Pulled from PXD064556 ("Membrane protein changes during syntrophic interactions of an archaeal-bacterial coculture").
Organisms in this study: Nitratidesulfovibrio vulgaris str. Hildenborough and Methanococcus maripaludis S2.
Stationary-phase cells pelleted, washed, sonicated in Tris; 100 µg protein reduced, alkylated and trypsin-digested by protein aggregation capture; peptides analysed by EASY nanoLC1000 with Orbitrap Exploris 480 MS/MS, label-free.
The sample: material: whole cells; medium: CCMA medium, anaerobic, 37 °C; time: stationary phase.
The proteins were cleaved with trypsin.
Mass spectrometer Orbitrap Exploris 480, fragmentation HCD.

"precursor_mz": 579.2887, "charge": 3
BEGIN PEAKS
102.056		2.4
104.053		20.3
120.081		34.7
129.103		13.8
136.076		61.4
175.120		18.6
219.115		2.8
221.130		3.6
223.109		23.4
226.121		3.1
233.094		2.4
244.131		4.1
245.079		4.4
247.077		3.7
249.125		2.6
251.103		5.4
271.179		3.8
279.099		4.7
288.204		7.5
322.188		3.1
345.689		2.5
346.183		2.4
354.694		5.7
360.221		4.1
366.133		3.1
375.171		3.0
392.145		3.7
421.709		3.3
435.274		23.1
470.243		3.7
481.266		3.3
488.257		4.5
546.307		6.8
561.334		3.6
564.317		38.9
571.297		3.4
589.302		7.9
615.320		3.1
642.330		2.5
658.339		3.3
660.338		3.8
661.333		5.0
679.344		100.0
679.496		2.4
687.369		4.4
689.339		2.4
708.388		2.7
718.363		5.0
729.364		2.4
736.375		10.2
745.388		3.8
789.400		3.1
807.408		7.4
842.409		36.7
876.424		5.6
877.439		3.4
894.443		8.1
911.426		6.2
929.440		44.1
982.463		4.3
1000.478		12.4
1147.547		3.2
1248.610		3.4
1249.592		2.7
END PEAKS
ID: MDKLTFASYDEFLR - secure
Mods: none
Precursor error: +9.0 ppm
Share of listed intensity explained: 88%
Bonds covered: 12 of 13
From protein: AMP-binding protein (DVU_2250, Q729U8)
Location: 1-14
Species: Nitratidesulfovibrio vulgaris
Precursor neutral mass: 1734.844 Da
Labelled peaks:
102.06  imm(E)
104.05  imm(M)
120.08  imm(F)
136.08  imm(Y)
175.12  y1
219.12  int FA
221.13  int TF-CO
223.11  int SY-CO
233.09  int SY-H2O
244.13  int DK
245.08  int DE
247.08  b2
249.13  int TF
251.10  int SY
271.18  y2-NH3
279.10  int YD
288.20  y2
366.13  int SYD
375.17  b3
392.15  int DEF
421.71  y6(2+)
435.27  y3
470.24  b4-H2O
488.26  b4
546.31  y4-H2O
564.32  y4
571.30  b5-H2O
589.30  b5
661.33  y5-H2O
679.34  y5
718.36  b6-H2O
736.38  b6
745.39  y12(2+)
789.40  b7-H2O
807.41  b7
842.41  y6
876.42  b8-H2O
894.44  b8
911.43  y7-H2O
929.44  y7
982.46  y8-H2O
1000.48  y8
1147.55  y9